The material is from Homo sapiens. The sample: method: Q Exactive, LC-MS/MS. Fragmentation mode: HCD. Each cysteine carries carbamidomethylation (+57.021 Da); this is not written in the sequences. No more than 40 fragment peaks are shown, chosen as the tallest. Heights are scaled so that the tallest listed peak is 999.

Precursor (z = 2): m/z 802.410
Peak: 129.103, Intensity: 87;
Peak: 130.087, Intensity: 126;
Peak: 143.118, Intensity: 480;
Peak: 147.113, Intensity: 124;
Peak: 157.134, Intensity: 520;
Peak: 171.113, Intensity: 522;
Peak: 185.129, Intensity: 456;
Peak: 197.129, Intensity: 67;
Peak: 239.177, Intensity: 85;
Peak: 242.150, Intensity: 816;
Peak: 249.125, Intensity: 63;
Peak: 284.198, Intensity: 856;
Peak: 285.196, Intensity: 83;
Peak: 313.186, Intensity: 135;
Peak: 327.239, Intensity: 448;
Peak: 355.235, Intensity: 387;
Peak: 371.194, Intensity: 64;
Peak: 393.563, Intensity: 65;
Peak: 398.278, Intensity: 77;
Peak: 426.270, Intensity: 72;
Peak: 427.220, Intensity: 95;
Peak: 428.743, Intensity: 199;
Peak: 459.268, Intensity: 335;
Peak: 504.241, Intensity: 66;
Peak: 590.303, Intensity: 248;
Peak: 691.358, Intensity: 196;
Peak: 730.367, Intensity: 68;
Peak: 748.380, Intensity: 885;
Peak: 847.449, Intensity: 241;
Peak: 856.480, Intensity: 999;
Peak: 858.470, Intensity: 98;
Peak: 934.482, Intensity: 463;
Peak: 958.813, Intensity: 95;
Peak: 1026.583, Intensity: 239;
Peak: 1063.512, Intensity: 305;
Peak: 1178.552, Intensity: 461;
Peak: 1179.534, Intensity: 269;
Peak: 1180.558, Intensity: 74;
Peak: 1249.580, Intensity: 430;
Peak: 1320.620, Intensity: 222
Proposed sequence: GILAADESVGTMGNRL (99%)
Formula: C66H114N20O24S
Calculated mass: 1602.8036 Da
Share of listed intensity explained: 67%
Backbone bonds with an ion: 11 of 15
Source protein: Fructose-bisphosphate aldolase B (ALDOB, P05062)
Residues: 29-44
Taxon: Homo sapiens
Neutral mass: 1602.805 Da
Explained peaks: 143.118: a_2 | 157.134: internal LA-28 | 171.113: b_2 | 185.129: internal LA | 284.198: b_3 | 327.239: a_4 | 355.235: b_4 | 371.194: internal LAAD | 398.278: a_5 | 426.270: b_5 | 459.268: y_4 | 590.303: y_5 | 691.358: y_6 | 730.367: y_7-18 | 748.380: y_7 | 847.449: y_8 | 934.482: y_9 | 1063.512: y_10 | 1178.552: y_11 | 1249.580: y_12 | 1320.620: y_13